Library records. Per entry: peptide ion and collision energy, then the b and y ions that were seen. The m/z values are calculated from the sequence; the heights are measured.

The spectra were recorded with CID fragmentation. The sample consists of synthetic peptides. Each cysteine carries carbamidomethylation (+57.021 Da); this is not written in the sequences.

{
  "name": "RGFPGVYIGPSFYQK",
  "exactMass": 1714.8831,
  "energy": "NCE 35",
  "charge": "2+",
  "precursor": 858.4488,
  "mz": [275.171,361.198,389.206,438.235,474.259,515.273,585.303,614.341,672.335,678.353,721.367,751.888,769.388,777.404,785.396,826.409,890.488,939.493,947.510,1044.562,1102.557,1131.595,1278.663,1355.699,1441.726,1559.789,1569.785],
  "relInt": [20,40,10,70,10,30,50,190,20,20,30,30,140,250,30,1000,500,110,260,10,140,100,270,80,240,20,120],
  "ion": ["y2","b3","b7(2+)","y3","b9(2+)","b5","y4","b6","y5","y12(2+)","b13(2+)","y13(2+)","y6","b7","b14(2+)","y7","b8","y8","b9","b10","y9","b11","b12","y12","b13","y14","b14"]
}

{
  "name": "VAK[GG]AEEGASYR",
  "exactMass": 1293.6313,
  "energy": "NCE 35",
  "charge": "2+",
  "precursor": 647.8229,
  "mz": [338.182,341.661,413.251,425.214,484.288,496.251,553.273,560.767,562.770,598.289,613.330,682.315,742.373,799.394,811.358,870.432,882.395,957.464,1120.527,1124.533],
  "relInt": [100,20,480,240,160,60,370,20,1000,280,140,190,130,20,340,110,750,30,40,40],
  "ion": ["y2","y6(2+)","b3","y3","b4","y4","y5","b10(2+)","y9(2+)","y10(2+)","b5","y6","b6","b7","y7","b8","y8","b9","b10","y9"]
}

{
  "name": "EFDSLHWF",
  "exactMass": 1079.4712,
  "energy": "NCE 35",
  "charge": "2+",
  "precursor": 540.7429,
  "mz": [166.086,277.118,345.174,352.166,365.164,392.145,402.687,458.203,476.222,479.177,489.224,592.261,602.309,689.341,729.320,804.367,915.400],
  "relInt": [320,110,20,150,40,60,190,360,120,70,1000,60,360,400,50,250,250],
  "ion": ["y1","b2","y5(2+)","y2","b6(2+)","b3","y6(2+)","b7(2+)","y7(2+)","b4","y3","b5","y4","y5","b6","y6","b7"]
}

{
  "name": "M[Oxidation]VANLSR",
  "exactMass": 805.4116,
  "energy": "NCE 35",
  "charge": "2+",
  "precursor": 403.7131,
  "mz": [175.119,245.143,247.111,262.151,318.148,375.235,432.191,489.278,545.275,560.315,632.307,659.383],
  "relInt": [80,30,320,140,150,190,40,230,120,1000,20,80],
  "ion": ["y1","y4(2+)","b2","y2","b3","y3","b4","y4","b5","y5","b6","y6"]
}

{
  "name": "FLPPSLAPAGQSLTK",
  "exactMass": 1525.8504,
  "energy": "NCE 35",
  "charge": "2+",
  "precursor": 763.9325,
  "mz": [633.856,655.381,726.419,801.446,872.484,1169.652,1266.705],
  "relInt": [1000,10,20,30,20,20,20],
  "ion": ["y13(2+)","b6","b7","y8","y9","y12","y13"]
}